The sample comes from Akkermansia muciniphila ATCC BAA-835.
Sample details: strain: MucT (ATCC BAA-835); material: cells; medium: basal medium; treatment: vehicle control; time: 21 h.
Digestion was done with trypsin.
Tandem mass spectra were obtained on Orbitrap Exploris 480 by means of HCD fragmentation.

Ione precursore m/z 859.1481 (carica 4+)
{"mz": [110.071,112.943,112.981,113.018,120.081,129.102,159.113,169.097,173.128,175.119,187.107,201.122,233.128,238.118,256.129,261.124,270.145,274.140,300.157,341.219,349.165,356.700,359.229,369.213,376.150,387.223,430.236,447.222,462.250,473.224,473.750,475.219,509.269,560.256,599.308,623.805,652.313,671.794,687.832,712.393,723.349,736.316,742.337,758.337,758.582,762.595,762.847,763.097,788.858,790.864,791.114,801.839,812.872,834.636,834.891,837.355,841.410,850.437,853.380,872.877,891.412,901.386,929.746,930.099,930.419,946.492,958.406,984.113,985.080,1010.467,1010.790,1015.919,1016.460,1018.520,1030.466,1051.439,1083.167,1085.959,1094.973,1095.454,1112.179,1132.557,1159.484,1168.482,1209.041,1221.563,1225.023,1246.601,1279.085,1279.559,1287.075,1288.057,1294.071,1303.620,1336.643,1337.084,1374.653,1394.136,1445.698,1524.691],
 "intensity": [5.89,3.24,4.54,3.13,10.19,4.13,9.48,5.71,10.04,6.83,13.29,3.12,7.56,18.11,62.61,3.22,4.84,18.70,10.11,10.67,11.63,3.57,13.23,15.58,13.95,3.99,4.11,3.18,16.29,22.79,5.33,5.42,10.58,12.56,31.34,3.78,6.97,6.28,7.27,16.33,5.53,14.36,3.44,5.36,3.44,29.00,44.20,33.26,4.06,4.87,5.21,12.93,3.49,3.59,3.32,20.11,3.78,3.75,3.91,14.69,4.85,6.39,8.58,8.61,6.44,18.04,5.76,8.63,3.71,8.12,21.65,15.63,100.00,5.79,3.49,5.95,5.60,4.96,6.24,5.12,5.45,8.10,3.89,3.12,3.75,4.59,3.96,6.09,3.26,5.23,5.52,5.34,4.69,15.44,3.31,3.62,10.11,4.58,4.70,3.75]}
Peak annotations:
175.119 → y1
349.165 → y2
462.250 → y3
599.308 → y4
300.157 → y4^2+
712.393 → y5
356.700 → y5^2+
430.236 → y6^2+
946.492 → y7
473.750 → y7^2+
509.269 → y8^2+
1132.557 → y9
1246.601 → y10
623.805 → y10^2+
1303.620 → y11
652.313 → y11^2+
1374.653 → y12
687.832 → y12^2+
1445.698 → y13
723.349 → y13^2+
1221.563 → y21^2+
1287.075 → y22^2+
891.412 → y23^3+
1394.136 → y24^2+
929.746 → y24^3+
984.113 → y25^3+
1016.460 → y26^3+
790.864 → y27^4+
1083.167 → y28^3+
1112.179 → y29^3+
187.107 → b2
274.140 → b3
387.223 → b4
1030.466 → b18^2+
1209.041 → b22^2+
1288.057 → b24^2+
169.097 → b2-18
256.129 → b3-18
369.213 → b4-18
1279.559 → b24-17^2+
159.113 → a2
359.229 → a4
173.128 → internal SL-28
201.122 → internal SL
233.128 → internal PY-28
261.124 → internal PY
376.150 → internal PYD
475.219 → internal PYDV
110.071 → immonium H
120.081 → immonium F
791.114 → y27^4+ isotope
Proposed peptide: VSSLPYDVMNHREAEEMAAGNDASFLHIC(pam)R, 0.90
Modified residues: propionamide on C29 | Elemental formula: C145H225N43O48S3 | Calculated mass: 3432.5649 Da | Precursor error: -0.5 ppm | Intensity explained: 57% | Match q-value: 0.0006 | Observed mass: 3432.563 Da | Order taken from the database: N10-M17